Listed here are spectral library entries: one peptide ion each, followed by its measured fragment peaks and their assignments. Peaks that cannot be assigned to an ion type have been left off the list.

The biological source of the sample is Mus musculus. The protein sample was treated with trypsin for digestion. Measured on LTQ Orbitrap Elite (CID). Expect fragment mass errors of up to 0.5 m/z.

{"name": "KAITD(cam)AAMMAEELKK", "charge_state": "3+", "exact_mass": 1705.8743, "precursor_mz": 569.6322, "peaks": {"183.08": [9, "b(2)-NH3+"], "275.32": [9, "y(2)+"], "490.26": [24, "y(8)++"], "516.80": [8, "y(9)-H2O++"], "561.75": [16, "y(10)++"], "646.38": [28, "y(5)+"], "647.55": [100, "y(11)++"], "698.07": [16, "y(12)++"], "717.45": [63, "y(6)+"], "718.49": [21, "y(6)+ isotope"], "728.35": [62, "b(7)+"], "754.37": [8, "y(13)++"], "790.26": [43, "y(14)++"], "848.41": [43, "y(7)+"], "849.53": [18, "y(7)+ isotope"], "859.45": [41, "b(8)+"], "860.56": [18, "b(8)+ isotope"]}}
Conf.: 85%